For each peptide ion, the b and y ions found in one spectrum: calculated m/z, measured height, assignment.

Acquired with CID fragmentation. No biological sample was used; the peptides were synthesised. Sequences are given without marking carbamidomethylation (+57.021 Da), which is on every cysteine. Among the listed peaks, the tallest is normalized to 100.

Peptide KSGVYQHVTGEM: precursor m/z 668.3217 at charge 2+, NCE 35
279.101 1 y2
336.122 1 y3
372.224 3 b4
401.182 4 y7 2+
437.170 12 y4
450.240 4 b8 2+
482.713 1 y8 2+
500.764 16 b9 2+
529.275 11 b10 2+
535.287 5 b5
536.238 7 y5
593.796 100 b11 2+
604.274 4 y11 2+
673.297 1 y6
800.405 13 b7
801.356 8 y7
899.473 43 b8
964.419 11 y8
1000.521 10 b9
1057.542 3 b10
1120.509 5 y10
1186.585 1 b11
1207.541 12 y11

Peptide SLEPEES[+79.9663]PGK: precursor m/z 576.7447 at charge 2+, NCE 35
201.123 21 b2
301.187 4 y3
330.166 28 b3
363.639 1 y6 2+
412.165 5 y7 2+
427.219 3 b4
468.185 20 y4
476.687 14 y8 2+
533.229 2 y9 2+
556.261 2 b5
597.228 1 y5
685.304 5 b6
726.271 3 y6
823.323 100 y7
952.366 15 y8

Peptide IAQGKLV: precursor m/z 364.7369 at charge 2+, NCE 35
118.086 8 y1
185.128 100 b2
208.647 2 y4 2+
231.170 7 y2
272.676 10 y5 2+
306.197 36 b6 2+
308.195 12 y6 2+
313.187 17 b3
359.265 5 y3
416.287 28 y4
498.303 20 b5
544.345 99 y5
611.388 28 b6
615.382 18 y6

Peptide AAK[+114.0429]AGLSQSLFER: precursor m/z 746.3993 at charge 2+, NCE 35
304.162 8 y2
385.219 49 b3
421.230 1 b8 2+
451.230 30 y3
456.257 37 b4
513.278 7 b5
564.314 13 y4
626.362 35 b6
651.346 32 y5
675.362 89 y11 2+
710.881 9 y12 2+
713.394 13 b7
779.405 24 y6
841.453 13 b8
866.437 80 y7
928.485 6 b9
979.521 19 y8
1036.542 100 y9
1041.569 17 b10
1107.579 93 y10
1188.637 8 b11
1317.680 8 b12

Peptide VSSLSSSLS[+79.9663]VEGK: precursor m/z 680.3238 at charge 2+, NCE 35
204.134 7 y2
274.140 3 b3
333.177 17 y3
387.224 7 b4
400.184 1 y7 2+
432.245 12 y4
443.700 3 y8 2+
474.256 2 b5
487.216 2 y9 2+
543.758 6 y10 2+
561.288 3 b6
587.274 48 y11 2+
599.244 4 y5
630.790 51 y12 2+
648.320 100 b7
712.328 3 y6
761.404 1 b8
886.392 10 y8
928.402 2 b9
973.424 20 y9
1027.471 6 b10
1086.508 4 y10
1156.513 8 b11
1173.540 7 y11
1213.535 5 b12
1260.572 2 y12

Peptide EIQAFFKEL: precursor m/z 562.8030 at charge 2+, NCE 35
243.134 29 b2
261.145 27 y2
371.193 18 b3
377.710 7 y6 2+
389.239 97 y3
432.734 48 b7 2+
442.230 33 b4
497.256 81 b8 2+
498.282 30 y8 2+
536.308 100 y4
589.298 21 b5
683.376 66 y5
736.366 26 b6
754.413 45 y6
864.461 21 b7
882.472 27 y7
993.504 47 b8
995.556 3 y8

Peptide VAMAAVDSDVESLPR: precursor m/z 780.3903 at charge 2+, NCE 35
272.172 35 y2
302.153 3 b3
373.190 8 b4
385.256 19 y3
444.228 24 b5
472.288 34 y4
543.296 27 b6
594.299 1 y11 2+
601.330 29 y5
629.817 2 y12 2+
658.323 16 b7
695.338 24 y13 2+
700.399 13 y6
730.856 2 y14 2+
745.355 8 b8
815.426 18 y7
860.382 10 b9
902.458 34 y8
959.450 16 b10
1017.485 100 y9
1088.493 21 b11
1116.553 60 y10
1175.525 16 b12
1187.590 29 y11
1258.627 10 y12
1288.609 29 b13
1385.662 1 b14
1389.668 1 y13

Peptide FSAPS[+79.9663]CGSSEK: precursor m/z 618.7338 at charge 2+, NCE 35
235.108 8 b2
276.155 1 y2
306.145 6 b3
334.139 2 y6 2+
363.187 4 y3
403.198 3 b4
417.639 15 y7 2+
450.219 6 y4
466.165 48 y8 2+
501.684 65 y9 2+
507.241 8 y5
570.196 100 b5
667.272 3 y6
730.227 2 b6
787.248 5 b7
834.270 26 y7
874.280 1 b8
931.323 72 y8
961.312 1 b9
1002.360 14 y9
1089.392 4 y10
1090.355 8 b10